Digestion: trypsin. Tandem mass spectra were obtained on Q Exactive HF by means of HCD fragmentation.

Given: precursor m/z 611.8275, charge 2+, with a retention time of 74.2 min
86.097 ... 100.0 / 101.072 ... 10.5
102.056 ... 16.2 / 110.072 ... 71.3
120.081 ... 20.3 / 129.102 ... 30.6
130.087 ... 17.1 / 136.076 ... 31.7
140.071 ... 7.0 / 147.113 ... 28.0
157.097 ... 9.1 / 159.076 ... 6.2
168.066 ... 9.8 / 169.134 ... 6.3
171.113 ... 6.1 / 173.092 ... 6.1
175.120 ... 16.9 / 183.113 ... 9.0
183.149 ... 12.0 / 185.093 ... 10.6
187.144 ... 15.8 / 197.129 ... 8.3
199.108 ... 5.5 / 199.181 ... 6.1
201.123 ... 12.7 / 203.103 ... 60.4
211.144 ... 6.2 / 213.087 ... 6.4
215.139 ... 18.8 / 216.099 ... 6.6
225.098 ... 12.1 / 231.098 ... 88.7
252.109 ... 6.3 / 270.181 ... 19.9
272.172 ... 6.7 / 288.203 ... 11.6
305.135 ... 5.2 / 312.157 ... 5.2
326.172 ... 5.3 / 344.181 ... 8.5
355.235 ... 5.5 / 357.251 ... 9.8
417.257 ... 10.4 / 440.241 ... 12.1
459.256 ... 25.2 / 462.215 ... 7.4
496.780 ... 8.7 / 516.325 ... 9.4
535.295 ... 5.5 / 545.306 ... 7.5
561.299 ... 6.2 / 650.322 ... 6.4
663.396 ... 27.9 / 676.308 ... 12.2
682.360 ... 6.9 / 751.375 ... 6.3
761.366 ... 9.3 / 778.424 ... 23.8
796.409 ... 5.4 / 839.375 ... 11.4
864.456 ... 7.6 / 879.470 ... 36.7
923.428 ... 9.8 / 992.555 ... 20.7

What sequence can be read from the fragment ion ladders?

Neutral mass 1221.640 Da (precursor m/z 611.8275, 2+).

Series: y; read from: C-terminus; start: water plus a proton (19.018):
y1 147.113: +128.095 = K
y3 417.257: +270.144 = a gap (could be N + R, in either order)
y4 516.325: +99.068 = V
y5 663.396: +147.071 = F
y6 778.424: +115.028 = D
y7 879.470: +101.046 = T
y8 992.555: +113.085 = L/I
MH+ - last y ion: 230.09 = a gap (could be E + T, or M + V, in either order)

For the b series, read from the N-terminus and start from a proton (1.007):
b2 231.098: +230.091 = a gap (could be E + T, or M + V, in either order)
b3 344.181: +113.083 = L/I

Together the steps give <230.091>LTDFV<270.144>K, with each open stretch written as its mass. L is written for L/I.

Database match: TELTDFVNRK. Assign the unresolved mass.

TE weighs 230.090, for the gap of 230.091.
NR weighs 270.144, for the gap of 270.144.
The whole peptide comes to 1221.635 Da, against 1221.640 measured.

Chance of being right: 0.99
Identified fragments:
- y1+, 147.113
- y3+, 417.257
- y4+, 516.325
- y5+, 663.396
- y6+, 778.424
- y7+, 879.470
- y7++, 440.241
- y8+, 992.555
- y8++, 496.780
- y9++, 561.299
- b2+, 231.098
- b3+, 344.181
- y1-H2O+, 129.102
- y1-NH3+, 130.087
- b2-H2O+, 213.087
- b3-H2O+, 326.172
- a2+, 203.103
- int(LT-CO), 187.144
- int(LT-H2O), 197.129
- int(LT), 215.139
- imm L/I, 86.097
- imm E, 102.056
- imm F, 120.081
Another precursor seems to contribute: GVILYGC[Carbamidomethyl]PGTGK [z=2] - b2+ 157.097, b3+ 270.181, y5+ 459.256, y7+ 676.308, y8+ 839.375